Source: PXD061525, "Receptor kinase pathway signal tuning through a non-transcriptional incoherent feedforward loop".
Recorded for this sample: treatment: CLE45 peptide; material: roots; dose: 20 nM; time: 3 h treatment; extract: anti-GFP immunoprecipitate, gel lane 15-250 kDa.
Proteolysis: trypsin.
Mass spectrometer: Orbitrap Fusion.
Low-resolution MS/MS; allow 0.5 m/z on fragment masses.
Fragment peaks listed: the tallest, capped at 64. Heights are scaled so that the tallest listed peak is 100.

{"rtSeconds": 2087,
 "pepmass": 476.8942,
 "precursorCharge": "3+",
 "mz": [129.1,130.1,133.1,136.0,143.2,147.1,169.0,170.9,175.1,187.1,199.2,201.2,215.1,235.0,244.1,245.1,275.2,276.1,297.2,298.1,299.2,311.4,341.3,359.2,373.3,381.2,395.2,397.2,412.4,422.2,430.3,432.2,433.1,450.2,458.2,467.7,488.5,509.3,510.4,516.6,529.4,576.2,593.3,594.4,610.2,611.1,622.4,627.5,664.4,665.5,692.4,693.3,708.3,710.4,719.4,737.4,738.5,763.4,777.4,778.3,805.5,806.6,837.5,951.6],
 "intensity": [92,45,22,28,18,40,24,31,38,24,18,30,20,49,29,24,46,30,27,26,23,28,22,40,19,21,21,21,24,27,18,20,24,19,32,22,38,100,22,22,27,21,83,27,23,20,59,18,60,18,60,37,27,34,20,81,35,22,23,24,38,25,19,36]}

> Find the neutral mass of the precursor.
1427.661 Da, obtained as 3 × (m/z − 1.00728).

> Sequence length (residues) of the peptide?
12 amino acid residues.

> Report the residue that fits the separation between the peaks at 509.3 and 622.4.
It works out to 113.1, which fits leucine or isoleucine (L/I) (residue mass 113.1).

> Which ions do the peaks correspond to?
| m/z | ion |
|---|---|
| 129.1 | y1-H2O |
| 147.1 | y1 |
| 235.0 | b2 |
| 275.2 | y2 |
| 395.2 | b7-H2O^2 |
| 422.2 | y3 |
| 509.3 | y4 |
| 510.4 | y4 iso1 |
| 576.2 | b5-NH3 |
| 593.3 | b5 |
| 594.4 | b5 iso1 |
| 622.4 | y5 |
| 692.4 | b6 |
| 737.4 | y6 |
| 738.5 | y6 iso1 |
| 951.6 | y8 |

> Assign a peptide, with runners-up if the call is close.
SM(ox)NEDVDLSFKK
Reliability: very strong

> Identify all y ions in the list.
y1, y2, y3, y4, y5, y6 and y8.

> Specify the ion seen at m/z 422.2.
The peak at m/z 422.2 is assigned to y3, which represents the last 3 residues (FKK), charge 1+.